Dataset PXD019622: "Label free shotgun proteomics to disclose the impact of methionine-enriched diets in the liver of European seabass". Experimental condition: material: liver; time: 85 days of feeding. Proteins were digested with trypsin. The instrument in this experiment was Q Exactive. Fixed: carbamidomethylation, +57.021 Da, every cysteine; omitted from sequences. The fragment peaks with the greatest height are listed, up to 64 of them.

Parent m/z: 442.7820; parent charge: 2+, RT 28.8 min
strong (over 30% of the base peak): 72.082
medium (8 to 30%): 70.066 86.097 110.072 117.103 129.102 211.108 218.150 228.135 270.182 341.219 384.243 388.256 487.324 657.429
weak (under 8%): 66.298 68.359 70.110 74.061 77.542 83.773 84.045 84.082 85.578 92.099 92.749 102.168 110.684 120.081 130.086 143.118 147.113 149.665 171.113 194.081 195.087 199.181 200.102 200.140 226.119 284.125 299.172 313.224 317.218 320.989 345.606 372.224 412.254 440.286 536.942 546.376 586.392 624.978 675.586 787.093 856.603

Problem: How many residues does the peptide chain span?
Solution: Residue count: 9.

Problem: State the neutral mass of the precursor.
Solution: Subtract 1.00728 from the m/z and multiply the result by 2: 883.549 Da.

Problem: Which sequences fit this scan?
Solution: VQAVVAVAK
Certainty: 99%
Next best: none close

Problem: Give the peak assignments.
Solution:
V immonium: 72.082
Q-NH3 immonium: 84.045
K-NH3 immonium: 84.082
y1-H2O: 129.102
y1-NH3: 130.086
internal-AV-CO: 143.118
y1: 147.113
internal-AV: 171.113
internal-QA: 200.102
a2: 200.140
b2-NH3: 211.108
y2: 218.150
b2: 228.135
internal-AVV: 270.182
b3: 299.172
y3: 317.218
internal-AVVA: 341.219
y4: 388.256
y5: 487.324
y6: 586.392
y7: 657.429

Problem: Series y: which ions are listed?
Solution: y1, y2, y3, y4, y5, y6 and y7.